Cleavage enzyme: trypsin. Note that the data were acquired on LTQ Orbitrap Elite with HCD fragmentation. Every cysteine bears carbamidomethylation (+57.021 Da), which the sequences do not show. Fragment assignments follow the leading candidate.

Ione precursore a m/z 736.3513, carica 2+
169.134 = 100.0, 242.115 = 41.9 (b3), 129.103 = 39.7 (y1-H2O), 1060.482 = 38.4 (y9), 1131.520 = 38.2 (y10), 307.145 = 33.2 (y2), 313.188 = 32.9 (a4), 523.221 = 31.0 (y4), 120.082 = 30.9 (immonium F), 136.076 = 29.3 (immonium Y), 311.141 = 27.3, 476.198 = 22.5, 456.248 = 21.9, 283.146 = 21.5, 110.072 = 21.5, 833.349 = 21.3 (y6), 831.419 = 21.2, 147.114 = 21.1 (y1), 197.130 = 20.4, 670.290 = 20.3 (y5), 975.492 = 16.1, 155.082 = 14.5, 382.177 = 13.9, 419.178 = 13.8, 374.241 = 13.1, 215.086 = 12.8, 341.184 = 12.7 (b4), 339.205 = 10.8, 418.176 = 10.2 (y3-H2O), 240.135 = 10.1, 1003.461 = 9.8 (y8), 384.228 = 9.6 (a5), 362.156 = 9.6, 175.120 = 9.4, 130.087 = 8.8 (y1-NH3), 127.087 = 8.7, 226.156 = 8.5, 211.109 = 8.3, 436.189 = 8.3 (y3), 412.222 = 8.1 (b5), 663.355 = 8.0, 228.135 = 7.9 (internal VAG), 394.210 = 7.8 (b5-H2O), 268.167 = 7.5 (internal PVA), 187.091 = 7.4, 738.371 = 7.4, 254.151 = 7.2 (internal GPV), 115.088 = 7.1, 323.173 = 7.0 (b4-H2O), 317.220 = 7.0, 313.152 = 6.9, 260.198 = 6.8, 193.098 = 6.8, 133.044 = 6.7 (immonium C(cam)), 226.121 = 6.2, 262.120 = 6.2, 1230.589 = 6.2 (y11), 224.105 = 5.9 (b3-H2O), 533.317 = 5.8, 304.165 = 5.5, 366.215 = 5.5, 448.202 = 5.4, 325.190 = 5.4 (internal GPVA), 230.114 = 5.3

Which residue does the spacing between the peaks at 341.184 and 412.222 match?
Difference 71.038, in line with alanine (A) (residue mass 71.037).

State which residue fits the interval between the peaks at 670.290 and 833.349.
The observed gap, 163.059, agrees with the residue mass of tyrosine (Y), 163.063.

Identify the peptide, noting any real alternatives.
- SGPVAGGIYFSECK (confidence 0.99)

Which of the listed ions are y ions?
y1, y2, y3, y4, y5, y6, y8, y9, y10 and y11.

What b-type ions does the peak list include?
b3, b4 and b5.

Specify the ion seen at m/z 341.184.
m/z 341.184: b4, the first 4 residues (SGPV), charge 1+.

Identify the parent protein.
Ubiquinol-cytochrome c chaperone domain-containing protein (CAALFM_C602460CA, Q5AC35), residues 108 to 121.